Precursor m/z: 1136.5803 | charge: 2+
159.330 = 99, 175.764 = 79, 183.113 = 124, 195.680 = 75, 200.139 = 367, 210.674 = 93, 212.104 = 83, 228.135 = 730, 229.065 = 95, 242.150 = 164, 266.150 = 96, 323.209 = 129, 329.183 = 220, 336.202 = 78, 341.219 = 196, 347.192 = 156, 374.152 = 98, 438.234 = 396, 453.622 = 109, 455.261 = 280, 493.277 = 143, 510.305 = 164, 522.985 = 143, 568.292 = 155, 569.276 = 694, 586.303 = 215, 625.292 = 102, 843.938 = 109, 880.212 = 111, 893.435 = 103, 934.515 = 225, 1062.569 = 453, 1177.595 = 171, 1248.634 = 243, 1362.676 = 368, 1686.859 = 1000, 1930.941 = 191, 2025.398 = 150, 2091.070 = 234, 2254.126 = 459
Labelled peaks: y3 347.19, y8 934.52, y9 1062.57, y10 1177.60, y11 1248.63, y12 1362.68, y15 1686.86, y15++ 843.94, b2 228.14, b3 341.22, b4 455.26, b5 586.30, y3-H2O 329.18, b3-H2O 323.21, b4-NH3 438.23, b5-H2O 568.29, b5-NH3 569.28, a2 200.14, internal-PN 212.10, internal-IQ 242.15, internal-PNLNAD 625.29
Proposed peptide: QVLNMPNLNADQRNGFIQSL (very high, 98%)
PTMs: none
Calculated mass: 2271.1430 Da
Bond coverage: 10 of 19
From protein: Immunoglobulin G-binding protein A (spa, P38507)
Organism: Staphylococcus aureus
Measured neutral mass: 2271.146 Da
Stretches of unproven order: Q1-V2, P6-L8, R13-I17, Q18-L20

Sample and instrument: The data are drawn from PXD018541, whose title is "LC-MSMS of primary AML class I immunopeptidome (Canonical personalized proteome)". Sample origin: Homo sapiens. Sample details: material: leukemic blasts; clinical group: acute myeloid leukemia; extract: MHC class I peptides. The workflow contained no protease digestion step. Measurements were performed with Q Exactive HF as the instrument.